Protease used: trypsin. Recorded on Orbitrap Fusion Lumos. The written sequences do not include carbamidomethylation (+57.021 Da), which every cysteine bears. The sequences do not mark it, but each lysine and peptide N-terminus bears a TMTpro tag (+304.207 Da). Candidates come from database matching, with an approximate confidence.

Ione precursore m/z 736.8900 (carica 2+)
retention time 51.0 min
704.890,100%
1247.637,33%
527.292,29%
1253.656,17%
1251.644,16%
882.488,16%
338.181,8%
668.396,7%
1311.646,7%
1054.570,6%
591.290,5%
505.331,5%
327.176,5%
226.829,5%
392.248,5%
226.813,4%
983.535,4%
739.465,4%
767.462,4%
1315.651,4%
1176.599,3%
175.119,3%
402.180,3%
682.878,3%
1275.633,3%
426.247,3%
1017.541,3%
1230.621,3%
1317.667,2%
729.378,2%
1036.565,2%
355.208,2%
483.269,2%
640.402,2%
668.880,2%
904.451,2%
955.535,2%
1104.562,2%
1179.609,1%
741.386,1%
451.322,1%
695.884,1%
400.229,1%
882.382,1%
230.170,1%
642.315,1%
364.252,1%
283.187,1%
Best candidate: SLYVDTAPM[Oxidation]R
Match confidence: 99%
Mods: oxidation on M9; Formula: C58[13C]7H106N14[15N]2O20S; Error: -0.8 ppm; Backbone bonds with an ion: 8 of 9; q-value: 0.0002; Neutral mass: 1471.765 Da
What each peak is:
175.119: y1
355.208: y3-CH4SO
364.252: a1
392.248: b1
402.180: y3-NH3
426.247: y4-CH4SO
505.331: b2
527.292: y5-CH4SO
591.290: y5
640.402: a3
668.396: b3
704.890: precursor-CH4SO 2+
739.465: a4
741.386: y7-CH4SO
767.462: b4
882.488: b5
904.451: y8-CH4SO
955.535: a6
983.535: b6
1017.541: y9-CH4SO
1036.565: b7-H2O
1054.570: b7